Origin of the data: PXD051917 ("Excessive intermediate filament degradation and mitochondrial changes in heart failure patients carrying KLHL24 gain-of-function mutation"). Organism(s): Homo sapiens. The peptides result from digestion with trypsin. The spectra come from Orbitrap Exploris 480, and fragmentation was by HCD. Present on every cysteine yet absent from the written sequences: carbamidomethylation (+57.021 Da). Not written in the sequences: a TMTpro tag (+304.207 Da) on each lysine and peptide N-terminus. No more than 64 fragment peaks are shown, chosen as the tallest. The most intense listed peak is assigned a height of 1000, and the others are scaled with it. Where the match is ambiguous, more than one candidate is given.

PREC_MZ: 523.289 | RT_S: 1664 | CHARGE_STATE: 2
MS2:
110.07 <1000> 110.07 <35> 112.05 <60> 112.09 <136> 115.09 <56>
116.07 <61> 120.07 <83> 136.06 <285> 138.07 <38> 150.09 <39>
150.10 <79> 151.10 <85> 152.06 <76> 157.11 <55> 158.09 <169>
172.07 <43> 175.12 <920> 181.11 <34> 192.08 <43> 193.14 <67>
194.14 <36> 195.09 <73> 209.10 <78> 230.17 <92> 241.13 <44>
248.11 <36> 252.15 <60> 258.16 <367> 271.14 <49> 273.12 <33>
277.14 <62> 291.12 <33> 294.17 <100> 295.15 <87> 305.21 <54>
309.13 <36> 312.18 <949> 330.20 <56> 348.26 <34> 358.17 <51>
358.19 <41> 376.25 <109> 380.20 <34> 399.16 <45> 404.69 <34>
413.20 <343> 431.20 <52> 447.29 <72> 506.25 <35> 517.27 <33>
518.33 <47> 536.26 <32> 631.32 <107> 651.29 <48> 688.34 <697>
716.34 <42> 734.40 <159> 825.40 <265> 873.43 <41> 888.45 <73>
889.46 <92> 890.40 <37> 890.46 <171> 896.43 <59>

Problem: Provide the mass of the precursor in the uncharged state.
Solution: 1044.563 Da, found by subtracting 1.00728 from the m/z and multiplying the difference by 2.

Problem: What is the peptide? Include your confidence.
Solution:
#1 AAATDHR | probable, 90%

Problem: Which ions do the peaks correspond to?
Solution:
m/z 175.12: y1
m/z 312.18: y2
m/z 376.25: b1
m/z 447.29: b2
m/z 518.33: b3
m/z 734.40: b5
m/z 157.11: y1-H2O
m/z 158.09: y1-NH3
m/z 294.17: y2-H2O
m/z 295.15: y2-NH3
m/z 348.26: a1
m/z 110.07: imm(H)
m/z 112.09: imm(R-NH3)
m/z 305.21: tag ion

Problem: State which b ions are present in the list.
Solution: b1, b2, b3 and b5.

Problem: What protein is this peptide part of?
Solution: Elongation factor G, mitochondrial (GFM1, Q96RP9), residues 244 to 250.

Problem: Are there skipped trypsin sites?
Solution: None were missed.

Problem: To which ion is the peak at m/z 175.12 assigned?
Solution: The signal at m/z 175.12 is annotated y1: the last residue (R), charge 1+.